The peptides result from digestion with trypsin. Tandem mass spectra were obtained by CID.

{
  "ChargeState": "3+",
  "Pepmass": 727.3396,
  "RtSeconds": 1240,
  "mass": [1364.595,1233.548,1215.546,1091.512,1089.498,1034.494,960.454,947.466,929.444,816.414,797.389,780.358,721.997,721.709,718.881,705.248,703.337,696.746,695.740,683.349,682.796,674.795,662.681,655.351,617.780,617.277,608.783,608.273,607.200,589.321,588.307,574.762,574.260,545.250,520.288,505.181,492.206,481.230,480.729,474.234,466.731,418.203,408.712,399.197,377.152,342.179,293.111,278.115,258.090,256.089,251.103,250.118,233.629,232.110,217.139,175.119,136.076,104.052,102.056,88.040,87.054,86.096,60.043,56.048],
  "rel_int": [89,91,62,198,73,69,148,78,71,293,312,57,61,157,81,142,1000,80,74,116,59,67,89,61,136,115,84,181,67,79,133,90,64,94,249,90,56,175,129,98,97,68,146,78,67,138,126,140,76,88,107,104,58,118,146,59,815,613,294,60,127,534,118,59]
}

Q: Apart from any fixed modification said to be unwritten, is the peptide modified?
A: Yes, deamidation on N13.

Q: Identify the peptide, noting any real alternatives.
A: RSYLYNYEGSMLN[Deamidated]GLQDR (0.99)

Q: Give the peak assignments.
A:
* 60.043 = imm S
* 86.096 = imm L/I
* 87.054 = imm N
* 88.040 = imm D
* 104.052 = imm M
* 136.076 = imm Y
* 175.119 = y1
* 250.118 = int YN-CO
* 251.103 = int SY
* 278.115 = int YN
* 293.111 = int YE
* 342.179 = b5^2
* 399.197 = b6^2
* 408.712 = y7^2
* 418.203 = y3
* 474.234 = y8^2
* 480.729 = b7^2
* 520.288 = b4
* 545.250 = b8^2
* 588.307 = y5
* 608.273 = b10-H2O^2
* 617.277 = b10^2
* 617.780 = b10^2 13C
* 655.351 = a5
* 682.796 = b11^2
* 683.349 = b5
* 703.337 = y6
* 780.358 = b6-NH3
* 797.389 = b6
* 816.414 = y7
* 929.444 = y8-H2O
* 947.466 = y8
* 960.454 = b7
* 1034.494 = y9
* 1089.498 = b8
* 1091.512 = y10
* 1215.546 = b10-H2O
* 1233.548 = b10
* 1364.595 = b11

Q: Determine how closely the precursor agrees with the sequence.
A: The calculated m/z comes out at 727.3407, for an error of -1.6 ppm.